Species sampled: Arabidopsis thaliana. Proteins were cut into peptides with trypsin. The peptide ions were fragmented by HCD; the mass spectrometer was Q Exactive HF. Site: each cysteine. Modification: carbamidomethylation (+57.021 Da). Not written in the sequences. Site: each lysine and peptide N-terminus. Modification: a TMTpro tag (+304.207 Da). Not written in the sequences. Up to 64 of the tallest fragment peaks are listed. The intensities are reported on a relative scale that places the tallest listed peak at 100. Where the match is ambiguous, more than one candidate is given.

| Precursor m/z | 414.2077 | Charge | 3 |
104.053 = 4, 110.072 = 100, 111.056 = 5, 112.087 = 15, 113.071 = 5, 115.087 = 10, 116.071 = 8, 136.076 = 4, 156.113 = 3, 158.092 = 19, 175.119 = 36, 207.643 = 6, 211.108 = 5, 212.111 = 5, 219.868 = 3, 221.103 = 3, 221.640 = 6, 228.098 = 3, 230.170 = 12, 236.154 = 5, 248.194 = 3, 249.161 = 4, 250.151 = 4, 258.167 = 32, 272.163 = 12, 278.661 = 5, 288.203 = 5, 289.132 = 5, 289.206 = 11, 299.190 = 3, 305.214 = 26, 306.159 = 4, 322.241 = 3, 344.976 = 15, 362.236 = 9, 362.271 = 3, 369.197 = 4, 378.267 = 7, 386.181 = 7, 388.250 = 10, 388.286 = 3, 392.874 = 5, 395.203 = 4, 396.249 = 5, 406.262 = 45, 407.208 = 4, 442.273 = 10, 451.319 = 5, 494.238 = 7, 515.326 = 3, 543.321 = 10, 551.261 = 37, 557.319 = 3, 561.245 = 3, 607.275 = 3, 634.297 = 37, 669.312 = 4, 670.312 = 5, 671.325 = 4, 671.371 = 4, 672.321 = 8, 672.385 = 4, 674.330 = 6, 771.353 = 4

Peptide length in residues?
8 residues.

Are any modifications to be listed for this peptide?
Yes. To report: oxidation on M3.

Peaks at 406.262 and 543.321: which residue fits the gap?
It works out to 137.059, which fits histidine (H) (residue mass 137.059).

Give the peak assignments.
104.05 imm. M
110.07 imm. H
112.09 imm. R-NH3
158.09 y1-NH3
175.12 y1
272.16 b2(2+)
289.13 y2-NH3
305.21 cleaved tag
306.16 y2
378.27 a1
392.87 parent-CH4SO(3+)
406.26 b1
407.21 y3
494.24 y4
515.33 a2
543.32 b2
551.26 y5
634.30 y6-CH4SO
771.35 y7-CH4SO

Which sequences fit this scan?
1. THM(ox)GSTMR	0.99

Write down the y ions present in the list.
y1, y2, y3, y4 and y5.

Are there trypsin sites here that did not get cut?
None present.